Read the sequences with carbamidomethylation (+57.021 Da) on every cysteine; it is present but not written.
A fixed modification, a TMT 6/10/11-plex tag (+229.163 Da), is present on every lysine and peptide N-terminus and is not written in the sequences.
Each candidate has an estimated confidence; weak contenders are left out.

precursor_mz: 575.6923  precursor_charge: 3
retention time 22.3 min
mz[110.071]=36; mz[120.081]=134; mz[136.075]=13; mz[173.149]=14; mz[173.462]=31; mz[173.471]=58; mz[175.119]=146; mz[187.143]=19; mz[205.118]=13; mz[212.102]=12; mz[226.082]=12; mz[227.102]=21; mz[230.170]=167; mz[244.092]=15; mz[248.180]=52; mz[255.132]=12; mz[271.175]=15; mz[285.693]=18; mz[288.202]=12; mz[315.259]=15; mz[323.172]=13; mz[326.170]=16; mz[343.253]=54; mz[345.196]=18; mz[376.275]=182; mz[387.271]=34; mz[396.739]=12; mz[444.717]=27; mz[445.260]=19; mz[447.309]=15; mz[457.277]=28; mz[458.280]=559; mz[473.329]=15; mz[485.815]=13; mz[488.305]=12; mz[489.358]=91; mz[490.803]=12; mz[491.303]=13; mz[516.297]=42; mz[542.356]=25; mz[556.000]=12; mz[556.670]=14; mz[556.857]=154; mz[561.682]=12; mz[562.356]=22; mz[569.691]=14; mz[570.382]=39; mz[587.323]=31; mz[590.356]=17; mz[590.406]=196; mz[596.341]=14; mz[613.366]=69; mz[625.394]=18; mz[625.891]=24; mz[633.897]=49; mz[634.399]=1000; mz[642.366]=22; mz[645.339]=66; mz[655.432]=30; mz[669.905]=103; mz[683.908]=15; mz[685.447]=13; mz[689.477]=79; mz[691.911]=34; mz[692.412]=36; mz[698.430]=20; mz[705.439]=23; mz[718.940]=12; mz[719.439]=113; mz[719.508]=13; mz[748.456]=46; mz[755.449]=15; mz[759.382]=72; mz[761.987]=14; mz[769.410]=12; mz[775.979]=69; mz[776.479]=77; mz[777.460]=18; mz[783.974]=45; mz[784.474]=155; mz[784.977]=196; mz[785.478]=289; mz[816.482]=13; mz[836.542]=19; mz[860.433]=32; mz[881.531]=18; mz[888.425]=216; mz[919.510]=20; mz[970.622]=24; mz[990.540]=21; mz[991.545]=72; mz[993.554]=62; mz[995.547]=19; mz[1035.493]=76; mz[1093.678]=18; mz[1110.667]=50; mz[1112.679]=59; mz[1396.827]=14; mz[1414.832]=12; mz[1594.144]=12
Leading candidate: LDPSIKPEVLR (99%)
Formula: C73[13C]8H139N17[15N]2O21; Precursor mass error: -3.0 ppm; Intensity explained: 48%; Source protein: tRNA pseudouridine synthase 1 (CTHT_0021520, G0S3J9); Residues: 304-314; Protein's organism: Chaetomium thermophilum; Neutral mass: 1724.055 Da; Order not fixed by the main ion series: P3-S4, P7-E8
Fragment assignments: 175.12 = y1, 288.20 = y2, 387.27 = y3, 613.37 = y5, 970.62 = y6, 485.82 = y6^2, 542.36 = y7^2, 634.40 = y9^2, 691.91 = y10^2, 343.25 = b1, 458.28 = b2, 642.37 = b4, 755.45 = b5, 556.86 = b6^2, 669.91 = b8^2, 719.44 = b9^2, 775.98 = b10^2, 271.18 = y2-17, 596.34 = y5-17, 625.39 = y9-18^2, 625.89 = y9-17^2, 315.26 = a1, 569.69 = parent-18^3, 227.10 = int(PE), 326.17 = int(PEV), 655.43 = int(PSIK), 881.53 = int(PSIKPE), 230.17 = whole tag, 692.41 = y10^2 M+1, 776.48 = b10^2 M+1
Probable co-eluting peptide: TNAENEFVTIK, 3+, precursor 575.33. Ions: 376.28 = y1, 445.26 = b2, 489.36 = y2, 516.30 = b3, 590.41 = y3, 645.34 = b4, 689.48 = y4, 759.38 = b5, 836.54 = y5, 888.43 = b6, 1035.49 = b7

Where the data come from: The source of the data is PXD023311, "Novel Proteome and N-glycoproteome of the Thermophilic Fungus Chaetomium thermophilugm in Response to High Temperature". The sample was taken from Thermochaetoides thermophila. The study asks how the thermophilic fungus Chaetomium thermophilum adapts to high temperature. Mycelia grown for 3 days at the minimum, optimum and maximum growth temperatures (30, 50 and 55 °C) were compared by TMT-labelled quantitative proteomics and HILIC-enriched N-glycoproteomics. Experimental condition: strain: CGMCC 3.17990; material: mycelium; medium: CCM medium; time: 3 days growth; temperature: 30, 50 and 55 °C mixed in one TMT set; fraction: 15. For digestion, trypsin was used. The fragmentation method was HCD, and the measurements were made on Q Exactive Plus.